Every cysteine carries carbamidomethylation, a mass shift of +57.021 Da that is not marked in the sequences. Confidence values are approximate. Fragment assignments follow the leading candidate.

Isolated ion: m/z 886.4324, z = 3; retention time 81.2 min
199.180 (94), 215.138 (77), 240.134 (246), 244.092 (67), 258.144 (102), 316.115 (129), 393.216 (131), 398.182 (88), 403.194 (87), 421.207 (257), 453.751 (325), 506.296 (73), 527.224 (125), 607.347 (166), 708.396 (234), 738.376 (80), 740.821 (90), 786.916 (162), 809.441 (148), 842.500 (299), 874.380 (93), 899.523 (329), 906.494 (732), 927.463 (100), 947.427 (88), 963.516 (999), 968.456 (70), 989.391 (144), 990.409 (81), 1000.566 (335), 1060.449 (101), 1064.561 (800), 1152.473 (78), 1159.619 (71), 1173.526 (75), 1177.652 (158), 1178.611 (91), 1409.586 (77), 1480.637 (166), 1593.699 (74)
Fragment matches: y3 393.216; y4 506.296; y5 607.347; y6 708.396; y7 809.441; y8 906.494; y8^2 453.751; y9 963.516; y10 1064.561; y11 1177.652; b2 258.144; b3 421.207; b7 947.427; b11 1409.586; b12 1480.637; b12^2 740.821; y8-CH4SO 842.500; y9-CH4SO 899.523; y10-CH4SO 1000.566; b2-H2O 240.134; b3-H2O 403.194; int. LT 215.138; int. NE 244.092; int. AED 316.115; int. PWN 398.182; int. PWNE 527.224
Suggested sequence: EKYPWNEFAEDALTGPTTTLM(ox)VK
Confidence: secure, 99%
Competing matches: -
Formula: C120H181N27O39S
Monoisotopic mass: 2656.2731 Da
Mass error: +0.9 ppm
Share of listed intensity explained: 83%
Cleavages seen: 13 of 22
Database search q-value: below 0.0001
From protein: Beta-ureidopropionase (100113520, A0A7M7G525)
Protein positions: 125-147
Protein's organism: Nasonia vitripennis
Measured neutral mass: 2656.275 Da

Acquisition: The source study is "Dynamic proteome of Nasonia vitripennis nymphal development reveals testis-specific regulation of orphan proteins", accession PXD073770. The sample derives from Nasonia vitripennis. Digested with trypsin. Source instrument: Q Exactive HF.